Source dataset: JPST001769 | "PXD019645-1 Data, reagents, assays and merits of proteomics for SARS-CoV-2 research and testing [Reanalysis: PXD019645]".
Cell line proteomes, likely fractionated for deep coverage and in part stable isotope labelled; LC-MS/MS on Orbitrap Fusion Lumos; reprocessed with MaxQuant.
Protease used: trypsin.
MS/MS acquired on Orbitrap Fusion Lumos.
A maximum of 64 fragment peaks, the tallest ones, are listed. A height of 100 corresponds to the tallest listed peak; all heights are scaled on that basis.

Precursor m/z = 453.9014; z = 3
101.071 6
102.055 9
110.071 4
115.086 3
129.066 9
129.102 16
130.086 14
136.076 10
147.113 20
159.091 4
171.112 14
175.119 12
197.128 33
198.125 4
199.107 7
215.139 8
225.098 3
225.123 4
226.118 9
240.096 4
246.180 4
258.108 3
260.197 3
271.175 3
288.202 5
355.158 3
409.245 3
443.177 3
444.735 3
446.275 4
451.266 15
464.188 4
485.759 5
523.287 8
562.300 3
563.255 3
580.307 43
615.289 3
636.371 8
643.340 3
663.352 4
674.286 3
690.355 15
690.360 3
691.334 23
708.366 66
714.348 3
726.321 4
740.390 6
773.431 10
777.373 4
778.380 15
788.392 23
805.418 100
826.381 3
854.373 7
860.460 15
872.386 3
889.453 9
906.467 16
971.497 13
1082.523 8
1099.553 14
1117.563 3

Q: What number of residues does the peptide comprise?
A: 11 amino acid residues.

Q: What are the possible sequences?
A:
1. ELEQSHINYVK - high

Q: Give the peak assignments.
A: [(101.071, "immonium Q"), (102.055, "a1"), (110.071, "immonium H"), (129.102, "y1-H2O"), (130.086, "y1-NH3"), (136.076, "immonium Y"), (147.113, "y1"), (215.139, "a2"), (225.123, "b2-H2O"), (246.180, "y2"), (409.245, "y3"), (485.759, "y8-H2O++"), (523.287, "y4"), (636.371, "y5"), (773.431, "y6"), (860.460, "y7"), (971.497, "y8-NH3"), (1099.553, "y9-H2O"), (1117.563, "y9")]

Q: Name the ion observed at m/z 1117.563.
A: That peak, m/z 1117.563, is y9: the last 9 residues (EQSHINYVK), charge 1+.

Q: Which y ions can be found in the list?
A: y1, y2, y3, y4, y5, y6, y7 and y9.

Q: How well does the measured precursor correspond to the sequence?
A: From the calculated m/z, 453.9016, an error of -0.5 ppm follows.